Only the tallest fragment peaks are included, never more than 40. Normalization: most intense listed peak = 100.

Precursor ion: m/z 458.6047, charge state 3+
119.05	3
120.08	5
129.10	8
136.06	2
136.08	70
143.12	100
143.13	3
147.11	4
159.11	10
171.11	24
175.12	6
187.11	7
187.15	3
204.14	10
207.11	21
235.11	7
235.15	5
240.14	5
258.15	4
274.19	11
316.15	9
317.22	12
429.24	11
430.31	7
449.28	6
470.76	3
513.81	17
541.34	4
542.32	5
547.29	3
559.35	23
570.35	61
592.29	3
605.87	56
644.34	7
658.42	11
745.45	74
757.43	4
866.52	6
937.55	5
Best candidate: YALLRLPSGEVR (prob. 99%)
PTMs: none | Formula: C62H104N18O17 | Calculated monoisotopic mass: 1372.7827 Da | Precursor error: +7.0 ppm | Intensity explained: 42% | Measured neutral mass: 1372.792 Da | Order taken from the database: L4-R5, S8-E10
Peak assignments: 175.12 -> y1, 274.19 -> y2, 547.29 -> y5, 644.34 -> y6, 757.43 -> y7, 513.81 -> y9^2, 570.35 -> y10^2, 605.87 -> y11^2, 235.11 -> b2, 207.11 -> a2, 136.08 -> imm Y

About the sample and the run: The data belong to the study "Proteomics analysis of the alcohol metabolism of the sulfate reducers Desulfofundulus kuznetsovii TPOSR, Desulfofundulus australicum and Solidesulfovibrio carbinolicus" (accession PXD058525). Sample details: material: cells; genotype: wild type; treatment: electron donor: ethanol; dose: 20 mM; medium: sulfate basal medium with cobalt and vitamin B12; time: mid-exponential phase. Proteins were proteolysed with trypsin. Measured on Orbitrap Exploris 480 (HCD).